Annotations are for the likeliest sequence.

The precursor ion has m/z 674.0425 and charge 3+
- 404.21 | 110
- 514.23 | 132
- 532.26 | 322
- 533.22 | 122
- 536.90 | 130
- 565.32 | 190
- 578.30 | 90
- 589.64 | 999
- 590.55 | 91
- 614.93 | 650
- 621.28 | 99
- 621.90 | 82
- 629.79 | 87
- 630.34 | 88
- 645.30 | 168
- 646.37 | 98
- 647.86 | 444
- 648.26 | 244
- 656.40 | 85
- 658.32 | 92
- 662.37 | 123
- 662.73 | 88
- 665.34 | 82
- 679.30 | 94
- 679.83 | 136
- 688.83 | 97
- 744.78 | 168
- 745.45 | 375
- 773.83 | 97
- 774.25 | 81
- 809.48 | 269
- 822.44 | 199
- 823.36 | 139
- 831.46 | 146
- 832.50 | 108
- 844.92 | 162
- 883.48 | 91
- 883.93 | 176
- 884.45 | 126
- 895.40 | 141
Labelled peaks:
532.26	y6
645.30	y7
831.46	b6
514.23	y6-H2O
404.21	y4 or b1
533.22	y6 isotope
Shortlist: {"(tmtpro)-VAEAGVWGTTVLGAATGR": "90%"}
Share of listed intensity explained: 14%
Backbone bonds with an ion: 3 of 17
Protein: Uncharacterized protein (KY5_4895, A0A291QEN5)
Location: 471-488
Protein's organism: Streptomyces formicae
Measured neutral mass: 2019.106 Da

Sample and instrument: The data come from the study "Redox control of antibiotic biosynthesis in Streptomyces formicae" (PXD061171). Source species: Streptomyces formicae. Peptides were generated by digestion with trypsin. Spectra were acquired by CID fragmentation; the instrument was Orbitrap Eclipse. Fragments were measured at unit resolution, so match them within 0.5 m/z.